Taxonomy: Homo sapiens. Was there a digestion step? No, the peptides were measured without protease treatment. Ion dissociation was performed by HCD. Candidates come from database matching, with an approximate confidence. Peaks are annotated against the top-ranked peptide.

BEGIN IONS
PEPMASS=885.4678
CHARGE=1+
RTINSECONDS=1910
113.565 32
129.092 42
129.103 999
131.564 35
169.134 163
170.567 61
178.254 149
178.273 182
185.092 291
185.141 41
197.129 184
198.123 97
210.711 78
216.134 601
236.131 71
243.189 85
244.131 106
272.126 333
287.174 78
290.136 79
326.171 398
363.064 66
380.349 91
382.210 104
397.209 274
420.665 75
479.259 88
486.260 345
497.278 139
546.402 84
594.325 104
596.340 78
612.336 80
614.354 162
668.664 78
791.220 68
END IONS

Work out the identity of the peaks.
b2 at 185.092, a3 at 244.131, b3 at 272.126, ASK internal at 287.174, y3 at 290.136, PVE internal at 326.171, b4-H2O at 382.210, PVEA internal at 397.209, b5-H2O at 479.259, y5 at 486.260, b5 at 497.278, b6 at 596.340, y6 at 614.354

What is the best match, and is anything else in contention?
(ac)-AASKPVEAA [confident]

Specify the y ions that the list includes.
y3, y5 and y6.

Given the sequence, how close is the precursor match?
m/z calculated: 885.4676. Resulting error: +0.2 ppm.

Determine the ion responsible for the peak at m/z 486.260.
m/z: 486.260 | Ion: y5 | Description: the last 5 residues (PVEAA), charge 1+